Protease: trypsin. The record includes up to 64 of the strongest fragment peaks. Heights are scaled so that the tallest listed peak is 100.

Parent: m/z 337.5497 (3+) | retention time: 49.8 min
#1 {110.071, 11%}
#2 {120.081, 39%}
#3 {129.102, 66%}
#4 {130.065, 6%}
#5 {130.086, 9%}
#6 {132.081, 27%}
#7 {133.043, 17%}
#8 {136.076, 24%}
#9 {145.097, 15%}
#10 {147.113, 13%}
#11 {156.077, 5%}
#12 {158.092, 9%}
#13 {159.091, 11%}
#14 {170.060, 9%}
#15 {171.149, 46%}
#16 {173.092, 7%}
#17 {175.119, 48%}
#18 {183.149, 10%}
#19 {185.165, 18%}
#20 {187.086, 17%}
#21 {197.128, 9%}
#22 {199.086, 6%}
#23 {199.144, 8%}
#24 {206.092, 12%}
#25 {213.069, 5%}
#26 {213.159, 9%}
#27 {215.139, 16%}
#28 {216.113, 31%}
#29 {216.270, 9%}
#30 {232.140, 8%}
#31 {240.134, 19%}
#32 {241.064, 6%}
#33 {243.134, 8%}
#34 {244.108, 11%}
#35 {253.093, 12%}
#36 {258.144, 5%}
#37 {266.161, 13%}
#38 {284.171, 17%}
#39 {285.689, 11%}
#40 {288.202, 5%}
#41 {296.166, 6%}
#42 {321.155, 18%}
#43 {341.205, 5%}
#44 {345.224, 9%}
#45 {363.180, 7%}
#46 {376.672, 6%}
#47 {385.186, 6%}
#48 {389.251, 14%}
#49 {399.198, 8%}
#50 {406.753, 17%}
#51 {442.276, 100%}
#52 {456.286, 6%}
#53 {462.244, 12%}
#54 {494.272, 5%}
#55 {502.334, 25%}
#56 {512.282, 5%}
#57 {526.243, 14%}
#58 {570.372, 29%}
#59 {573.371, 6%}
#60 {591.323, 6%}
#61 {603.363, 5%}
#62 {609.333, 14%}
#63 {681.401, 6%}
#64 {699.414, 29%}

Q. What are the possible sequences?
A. VVLEKPIGR
Probability: 0.99
Could also be: none

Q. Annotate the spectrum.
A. 442.28 [y4]; 175.12 [y1]; 171.15 [a2]; 699.41 [y6]; 570.37 [y5]; 406.75 [y7^2]; 285.69 [y5^2]; 345.22 [y3]; 158.09 [y1-NH3]; 199.14 [b2]; 232.14 [y2]; 681.40 [y6-H2O]; 456.29 [y8^2]; 341.21 [y6-H2O^2]

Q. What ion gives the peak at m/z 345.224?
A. What appears at m/z 345.224 is y3, namely the last 3 residues (IGR), charge 1+.

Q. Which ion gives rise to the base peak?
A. m/z 442.276 is labelled y4, which refers to the last 4 residues (PIGR), charge 1+.